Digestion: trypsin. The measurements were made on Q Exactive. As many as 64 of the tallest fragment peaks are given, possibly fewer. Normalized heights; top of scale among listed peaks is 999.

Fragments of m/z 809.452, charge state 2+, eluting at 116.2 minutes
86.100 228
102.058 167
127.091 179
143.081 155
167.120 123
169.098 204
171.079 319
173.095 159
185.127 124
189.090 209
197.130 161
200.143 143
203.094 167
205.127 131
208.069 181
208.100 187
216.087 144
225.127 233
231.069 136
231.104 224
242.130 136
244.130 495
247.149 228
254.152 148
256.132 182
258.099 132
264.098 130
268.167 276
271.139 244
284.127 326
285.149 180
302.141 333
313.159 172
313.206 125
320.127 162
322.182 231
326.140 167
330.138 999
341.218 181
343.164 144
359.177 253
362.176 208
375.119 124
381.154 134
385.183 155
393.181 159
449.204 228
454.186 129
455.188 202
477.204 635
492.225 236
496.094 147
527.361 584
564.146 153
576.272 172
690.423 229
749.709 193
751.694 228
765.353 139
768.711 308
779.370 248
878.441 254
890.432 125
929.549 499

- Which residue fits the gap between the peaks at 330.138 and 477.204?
  Here the gap is 147.066, a match for phenylalanine (F) with its residue mass of 147.068.

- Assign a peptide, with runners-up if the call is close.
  {"DDVFVIPAAYPVAIK": "99%"}

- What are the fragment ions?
  527.361 is y5, 690.423 is y6, 929.549 is y9, 231.069 is b2, 330.138 is b3, 477.204 is b4, 576.272 is b5, 302.141 is a3, 449.204 is a4, 268.167 is internal PVA, 362.176 is internal DVF, 86.100 is imm L/I